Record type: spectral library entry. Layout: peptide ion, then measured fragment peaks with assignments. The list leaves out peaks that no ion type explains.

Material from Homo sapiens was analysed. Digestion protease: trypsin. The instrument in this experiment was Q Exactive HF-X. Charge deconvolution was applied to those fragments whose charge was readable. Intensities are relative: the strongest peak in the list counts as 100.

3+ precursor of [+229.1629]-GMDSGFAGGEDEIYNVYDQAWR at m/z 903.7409
1382.577 [41%] "b12"
1253.534 [34%] "b11"
1214.563 [57%] "y9"
1138.508 [21%] "b10"
1051.499 [41%] "y8"
1009.464 [28%] "b9"
952.443 [40%] "b8"
937.455 [24%] "y7"
895.421 [84%] "b7"
838.387 [66%] "y6"
824.384 [100%] "b6"
796.389 [43%] "a6"
677.315 [71%] "b5"
675.323 [26%] "y5"
620.294 [15%] "b4"
560.296 [86%] "y4"
543.268 [14%] "y4-NH3"
533.261 [55%] "b3"
432.237 [20%] "y3"
377.183 [15%] "internal YNV"
361.199 [30%] "y2"
359.121 [32%] "internal GGED"
344.173 [23%] "y2-NH3"
315.131 [15%] "internal DQA"
302.099 [23%] "internal GED"
278.115 [36%] "internal YN"
245.078 [62%] "internal ED"
244.094 [30%] "internal DQ"
230.171 [46%] "intact tag"
227.067 [15%] "internal ED-H2O"
187.072 [26%] "internal GE"
175.119 [64%] "y1"
159.092 [15%] "imm. W"
136.076 [74%] "imm. Y"
120.081 [69%] "imm. F"
102.055 [21%] "imm. E"
Estimated probability: 99%

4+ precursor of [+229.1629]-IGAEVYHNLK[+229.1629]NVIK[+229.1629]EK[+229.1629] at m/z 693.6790
2771.706 [100%] "p"
2429.457 [13%] "y15"
2073.288 [8%] "y11"
1910.227 [10%] "y10"
1773.163 [15%] "y9"
1659.120 [6%] "y8"
1546.035 [6%] "y7"
1188.776 [6%] "y6"
1113.592 [8%] "b8"
999.550 [5%] "b7"
975.664 [6%] "y4"
862.580 [5%] "y3"
862.491 [13%] "b6"
699.426 [13%] "b5"
376.277 [12%] "y1"
343.255 [10%] "b1"
315.260 [8%] "a1"
230.171 [56%] "intact tag"
136.076 [28%] "imm. Y"
110.072 [21%] "imm. H"
Estimated probability: 98%

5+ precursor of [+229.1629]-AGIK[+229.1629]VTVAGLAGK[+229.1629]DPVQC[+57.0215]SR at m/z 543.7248
1969.246 [20%] "b14"
1587.853 [15%] "y13"
1516.814 [27%] "y12"
1459.793 [6%] "y11"
1368.901 [7%] "b10"
1346.708 [49%] "y10"
1340.906 [6%] "a10"
1275.670 [40%] "y9"
1255.817 [100%] "b9"
1198.796 [34%] "b8"
1127.758 [53%] "b7"
1109.747 [9%] "b7-H2O"
1099.763 [26%] "a7"
1028.689 [99%] "b6"
1010.678 [67%] "b6-H2O"
1000.694 [12%] "a6"
927.641 [45%] "b5"
899.646 [15%] "a5"
828.572 [86%] "b4"
800.578 [9%] "a4"
746.363 [73%] "y6"
649.310 [6%] "y5"
601.352 [27%] "internal AGK[+229.1629]D"
550.241 [26%] "y4"
530.315 [21%] "internal GK[+229.1629]D"
422.182 [7%] "y3"
358.230 [10%] "b2"
230.171 [36%] "intact tag"
175.119 [10%] "y1"
Estimated probability: 99%